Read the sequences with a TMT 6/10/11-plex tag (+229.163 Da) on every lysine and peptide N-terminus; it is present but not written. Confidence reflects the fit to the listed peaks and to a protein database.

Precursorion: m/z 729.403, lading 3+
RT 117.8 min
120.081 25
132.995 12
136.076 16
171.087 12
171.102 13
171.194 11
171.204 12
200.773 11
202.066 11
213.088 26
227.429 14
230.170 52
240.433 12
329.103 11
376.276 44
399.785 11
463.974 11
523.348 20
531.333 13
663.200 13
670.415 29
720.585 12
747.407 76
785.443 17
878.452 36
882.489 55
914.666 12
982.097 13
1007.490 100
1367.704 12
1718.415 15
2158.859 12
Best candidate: TSITDMELALPDFFK
Certainty: almost certain
Not ruled out: none
Calculated mass: 2185.1746 Da; Share of listed intensity explained: 67%; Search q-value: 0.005; From protein: Cartilage-associated protein (CRTAP, O75718)
Assigned peaks: {"imm(F)": 120.081, "int PD": 213.088, "cleaved tag": 230.170, "y1": 376.276, "y2": 523.348, "b3": 531.333, "y3": 670.415, "b5": 747.407, "y4": 785.443, "b6": 878.452, "y5": 882.489, "b7": 1007.490}

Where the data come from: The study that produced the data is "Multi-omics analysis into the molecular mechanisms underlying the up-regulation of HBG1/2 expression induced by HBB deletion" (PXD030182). The analysed material came from Homo sapiens. Recorded for this sample: strain: HUDEP2; material: cells; mixed conditions: wild type and HBB knockout. Proteins were digested with trypsin. Mass spectrometer: LTQ Orbitrap. Fragmentation method: HCD.